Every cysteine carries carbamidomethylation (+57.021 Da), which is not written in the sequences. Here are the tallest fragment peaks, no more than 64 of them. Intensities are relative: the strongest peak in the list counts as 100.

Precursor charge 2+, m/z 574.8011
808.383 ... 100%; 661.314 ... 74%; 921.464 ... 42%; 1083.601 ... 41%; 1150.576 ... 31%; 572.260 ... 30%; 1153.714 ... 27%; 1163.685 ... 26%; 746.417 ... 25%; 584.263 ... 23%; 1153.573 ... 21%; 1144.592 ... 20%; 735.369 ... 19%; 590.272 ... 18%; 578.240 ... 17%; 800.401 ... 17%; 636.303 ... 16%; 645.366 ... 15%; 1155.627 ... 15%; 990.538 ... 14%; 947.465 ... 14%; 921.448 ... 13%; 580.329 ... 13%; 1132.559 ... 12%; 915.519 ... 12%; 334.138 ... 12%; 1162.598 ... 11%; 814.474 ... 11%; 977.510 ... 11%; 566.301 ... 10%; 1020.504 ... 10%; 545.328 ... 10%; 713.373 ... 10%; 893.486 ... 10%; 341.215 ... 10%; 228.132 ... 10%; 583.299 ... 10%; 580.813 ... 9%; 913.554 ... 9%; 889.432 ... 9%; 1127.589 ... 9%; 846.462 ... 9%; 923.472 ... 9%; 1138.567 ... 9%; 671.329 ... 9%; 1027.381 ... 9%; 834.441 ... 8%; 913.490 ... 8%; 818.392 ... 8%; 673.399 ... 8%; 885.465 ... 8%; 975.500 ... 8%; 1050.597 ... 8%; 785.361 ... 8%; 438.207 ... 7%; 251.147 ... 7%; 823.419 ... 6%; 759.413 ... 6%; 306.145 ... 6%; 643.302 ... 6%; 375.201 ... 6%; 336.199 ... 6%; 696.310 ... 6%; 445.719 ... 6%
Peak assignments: 590.272 y5+, 661.314 y6+, 808.383 y7+, 921.464 y8+, 228.132 b3+, 341.215 b4+, 572.260 y5-H2O+, 643.302 y6-H2O+
Peptide call: AGVLFAEDQAK - 0.90
Modified residues: none
Molecular formula: C51H81N13O17
Calculated monoisotopic mass: 1147.5873 Da
Error: +0.3 ppm
Intensity explained: 29%
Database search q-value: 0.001
Protein match: Processing of 1, ribonuclease P/MRP family, (S. cerevisiae) (Pop1, Q8K205)
Organism: Mus musculus
Precursor neutral mass: 1147.588 Da
Stretches of unproven order: A1-V3, E7-K11

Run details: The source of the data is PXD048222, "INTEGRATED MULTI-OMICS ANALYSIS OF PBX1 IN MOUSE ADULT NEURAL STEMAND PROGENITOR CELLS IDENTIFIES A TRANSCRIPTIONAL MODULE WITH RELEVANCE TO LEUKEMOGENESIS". Source organism: Mus musculus. Proteolysis was carried out with trypsin. The mass spectrometer used for acquisition was timsTOF Pro 2. Processing: isotope clusters collapsed and converted to charge 1; other peaks left as measured.